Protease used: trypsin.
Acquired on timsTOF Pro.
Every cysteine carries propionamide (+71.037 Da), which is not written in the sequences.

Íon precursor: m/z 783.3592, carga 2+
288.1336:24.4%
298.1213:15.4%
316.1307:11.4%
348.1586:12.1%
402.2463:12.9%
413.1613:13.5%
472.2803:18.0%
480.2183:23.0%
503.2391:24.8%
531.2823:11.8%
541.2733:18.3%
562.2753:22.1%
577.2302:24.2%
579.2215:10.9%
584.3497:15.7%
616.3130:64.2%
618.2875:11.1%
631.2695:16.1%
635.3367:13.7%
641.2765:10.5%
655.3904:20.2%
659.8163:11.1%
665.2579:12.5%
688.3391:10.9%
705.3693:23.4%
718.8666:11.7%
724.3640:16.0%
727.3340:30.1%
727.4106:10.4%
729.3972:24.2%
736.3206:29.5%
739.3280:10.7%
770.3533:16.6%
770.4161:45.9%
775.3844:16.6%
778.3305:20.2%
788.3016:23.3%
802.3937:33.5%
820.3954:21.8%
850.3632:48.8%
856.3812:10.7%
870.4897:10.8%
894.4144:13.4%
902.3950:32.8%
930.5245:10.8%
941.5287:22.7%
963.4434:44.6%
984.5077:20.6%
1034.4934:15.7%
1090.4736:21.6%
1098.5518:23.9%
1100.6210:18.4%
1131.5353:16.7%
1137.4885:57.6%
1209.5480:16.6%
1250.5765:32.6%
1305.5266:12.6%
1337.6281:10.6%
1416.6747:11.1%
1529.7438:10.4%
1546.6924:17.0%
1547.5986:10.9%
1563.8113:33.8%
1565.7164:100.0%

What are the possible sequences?
EWLCLNCQMQR
P(correct): 99%
Other contenders: none in contention

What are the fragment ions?
562.2753 -> y4, 736.3206 -> y5, 850.3632 -> y6, 963.4434 -> y7, 1137.4885 -> y8, 1250.5765 -> y9, 316.1307 -> b2, 298.1213 -> b2-H2O, 288.1336 -> a2

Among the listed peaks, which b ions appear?
b2.

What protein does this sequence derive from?
Protein bassoon (BSN, Q9UPA5), residues 214 to 224.

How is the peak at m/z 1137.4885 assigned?
The annotation at m/z 1137.4885 is y8, which stands for the last 8 residues (CLNCQMQR), charge 1+.